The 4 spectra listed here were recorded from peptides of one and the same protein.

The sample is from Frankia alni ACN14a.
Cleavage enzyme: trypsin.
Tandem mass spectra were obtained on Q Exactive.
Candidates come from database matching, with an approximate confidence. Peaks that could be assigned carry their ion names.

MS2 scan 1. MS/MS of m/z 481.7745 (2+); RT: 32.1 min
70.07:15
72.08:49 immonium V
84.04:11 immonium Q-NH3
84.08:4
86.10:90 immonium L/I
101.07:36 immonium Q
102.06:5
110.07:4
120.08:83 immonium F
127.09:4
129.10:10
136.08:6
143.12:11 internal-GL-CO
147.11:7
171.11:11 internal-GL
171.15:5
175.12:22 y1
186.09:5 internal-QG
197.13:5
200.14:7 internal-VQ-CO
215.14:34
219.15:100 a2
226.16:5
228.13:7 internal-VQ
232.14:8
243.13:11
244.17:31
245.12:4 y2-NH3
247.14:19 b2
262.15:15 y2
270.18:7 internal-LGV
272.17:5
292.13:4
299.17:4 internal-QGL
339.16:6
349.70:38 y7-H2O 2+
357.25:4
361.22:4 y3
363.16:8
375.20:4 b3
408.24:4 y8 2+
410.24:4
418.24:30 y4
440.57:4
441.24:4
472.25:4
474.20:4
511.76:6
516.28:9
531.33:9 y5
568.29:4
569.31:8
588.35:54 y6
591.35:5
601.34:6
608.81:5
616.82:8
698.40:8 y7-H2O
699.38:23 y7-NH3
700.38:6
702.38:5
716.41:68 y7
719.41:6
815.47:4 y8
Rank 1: FVQGLGVSR
Probability: 0.99
Other possibilities: none in contention

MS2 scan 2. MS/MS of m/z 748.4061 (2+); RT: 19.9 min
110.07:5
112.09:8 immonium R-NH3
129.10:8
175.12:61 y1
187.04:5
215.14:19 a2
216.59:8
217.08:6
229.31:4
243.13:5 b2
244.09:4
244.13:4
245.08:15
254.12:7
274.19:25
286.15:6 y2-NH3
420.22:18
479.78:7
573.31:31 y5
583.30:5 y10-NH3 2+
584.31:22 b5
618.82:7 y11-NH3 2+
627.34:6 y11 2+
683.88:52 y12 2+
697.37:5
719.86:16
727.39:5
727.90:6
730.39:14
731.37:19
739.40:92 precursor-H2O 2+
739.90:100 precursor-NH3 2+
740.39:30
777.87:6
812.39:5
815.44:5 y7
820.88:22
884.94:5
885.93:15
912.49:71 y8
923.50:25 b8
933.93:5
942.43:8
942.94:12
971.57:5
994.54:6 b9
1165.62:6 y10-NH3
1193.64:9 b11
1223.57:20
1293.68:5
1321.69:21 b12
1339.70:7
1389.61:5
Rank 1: ELANRPLEAQAQR
Probability: 0.99
Other possibilities: none in contention

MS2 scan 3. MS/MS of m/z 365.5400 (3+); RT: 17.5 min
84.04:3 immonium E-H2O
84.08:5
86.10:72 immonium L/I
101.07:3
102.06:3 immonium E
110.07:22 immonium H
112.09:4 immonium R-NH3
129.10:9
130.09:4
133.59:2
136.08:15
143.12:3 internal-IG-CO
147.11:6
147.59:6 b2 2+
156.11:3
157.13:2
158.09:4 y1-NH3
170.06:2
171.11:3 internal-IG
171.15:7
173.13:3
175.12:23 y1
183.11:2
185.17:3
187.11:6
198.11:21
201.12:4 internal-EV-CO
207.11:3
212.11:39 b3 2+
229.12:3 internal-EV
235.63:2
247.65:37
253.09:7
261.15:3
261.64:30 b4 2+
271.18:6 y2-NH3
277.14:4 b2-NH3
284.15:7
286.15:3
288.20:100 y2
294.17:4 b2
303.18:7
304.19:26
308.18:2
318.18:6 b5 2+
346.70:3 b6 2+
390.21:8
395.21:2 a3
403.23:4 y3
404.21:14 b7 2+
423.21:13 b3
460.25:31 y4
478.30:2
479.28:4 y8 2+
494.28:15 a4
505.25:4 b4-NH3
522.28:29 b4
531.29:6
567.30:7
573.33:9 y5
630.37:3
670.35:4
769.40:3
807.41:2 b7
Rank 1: HREVIGDLR
Probability: 0.99
Other possibilities: none in contention

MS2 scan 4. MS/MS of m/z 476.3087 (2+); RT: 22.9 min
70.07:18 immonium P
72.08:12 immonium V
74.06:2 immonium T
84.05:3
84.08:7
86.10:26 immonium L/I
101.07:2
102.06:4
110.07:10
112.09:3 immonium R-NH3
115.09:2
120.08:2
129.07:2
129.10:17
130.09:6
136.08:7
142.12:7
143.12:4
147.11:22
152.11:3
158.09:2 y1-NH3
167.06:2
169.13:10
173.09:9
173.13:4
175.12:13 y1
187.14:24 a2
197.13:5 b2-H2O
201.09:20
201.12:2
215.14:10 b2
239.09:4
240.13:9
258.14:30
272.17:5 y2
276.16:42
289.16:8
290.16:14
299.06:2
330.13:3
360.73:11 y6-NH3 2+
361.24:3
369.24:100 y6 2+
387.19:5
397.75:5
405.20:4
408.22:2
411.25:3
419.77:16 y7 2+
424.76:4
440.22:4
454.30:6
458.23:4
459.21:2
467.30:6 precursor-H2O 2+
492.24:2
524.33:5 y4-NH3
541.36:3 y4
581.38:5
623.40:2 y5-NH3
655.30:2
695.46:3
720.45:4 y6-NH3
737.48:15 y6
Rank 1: LTPVLRPR
Probability: 0.99
Other possibilities: none in contention

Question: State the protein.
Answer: Transcriptional regulator (FRAAL2174, Q0RNR3).

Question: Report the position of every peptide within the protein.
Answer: HREVIGDLR (181-189), FVQGLGVSR (360-368), ELANRPLEAQAQR (944-956), LTPVLRPR (1148-1155).

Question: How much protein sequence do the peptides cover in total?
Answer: 39 of 1326 residues; coverage 3%.